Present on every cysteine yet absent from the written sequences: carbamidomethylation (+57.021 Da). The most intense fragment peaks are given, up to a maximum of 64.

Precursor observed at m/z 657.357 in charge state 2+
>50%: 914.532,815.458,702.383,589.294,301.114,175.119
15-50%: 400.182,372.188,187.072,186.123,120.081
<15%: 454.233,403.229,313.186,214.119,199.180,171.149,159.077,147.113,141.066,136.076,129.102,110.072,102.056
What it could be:
1. GENVVLIGELDR [99%]
Monoisotopic mass: 1312.6987 Da; Share of listed intensity explained: 86%; Bonds covered: 8 of 11; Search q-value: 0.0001; Observed mass: 1312.699 Da
Peaks accounted for: 175.119 [y1+]; 403.229 [y3+]; 589.294 [y5+]; 702.383 [y6+]; 815.458 [y7+]; 914.532 [y8+]; 187.072 [b2+]; 301.114 [b3+]; 400.182 [b4+]; 159.077 [a2+]; 372.188 [a4+]; 186.123 [int. NV-CO]; 214.119 [int. NV]; 313.186 [int. NVV]; 102.056 [immonium E]

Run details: Enzyme: trypsin. Spectra from Q Exactive.